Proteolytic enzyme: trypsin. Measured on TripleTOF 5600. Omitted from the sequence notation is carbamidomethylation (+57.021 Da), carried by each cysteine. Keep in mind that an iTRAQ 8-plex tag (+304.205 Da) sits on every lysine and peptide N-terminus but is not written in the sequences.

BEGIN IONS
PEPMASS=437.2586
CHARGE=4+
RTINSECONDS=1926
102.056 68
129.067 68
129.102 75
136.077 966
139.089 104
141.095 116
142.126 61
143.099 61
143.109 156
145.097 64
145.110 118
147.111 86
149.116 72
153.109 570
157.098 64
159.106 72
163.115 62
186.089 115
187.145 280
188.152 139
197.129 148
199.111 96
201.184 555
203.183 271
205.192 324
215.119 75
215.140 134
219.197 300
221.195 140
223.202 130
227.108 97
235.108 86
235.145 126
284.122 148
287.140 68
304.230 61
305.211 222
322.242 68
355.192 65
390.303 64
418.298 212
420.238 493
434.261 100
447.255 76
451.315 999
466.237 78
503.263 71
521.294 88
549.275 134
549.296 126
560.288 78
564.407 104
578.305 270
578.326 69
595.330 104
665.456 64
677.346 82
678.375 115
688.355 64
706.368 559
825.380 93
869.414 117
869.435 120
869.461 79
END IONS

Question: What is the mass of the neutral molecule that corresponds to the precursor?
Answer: 1745.005 Da, from (m/z − 1.00728) × 4.

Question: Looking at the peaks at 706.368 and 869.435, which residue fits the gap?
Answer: The separation is 163.067, consistent with tyrosine (Y) at residue mass 163.063.

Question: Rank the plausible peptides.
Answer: DTGQYVLTLK
Certainty: 0.99

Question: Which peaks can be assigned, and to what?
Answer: y1 +K 451.315, y2 +L 564.407, y3 +T 665.456, b1 +D 420.238, b2 +T 521.294, b3 +G 578.305, b4 +Q 706.368, b5 +Y 869.435, b3-H2O 560.288, b4-H2O 688.355, a4 678.375, immonium Y 136.077, cleaved tag 305.211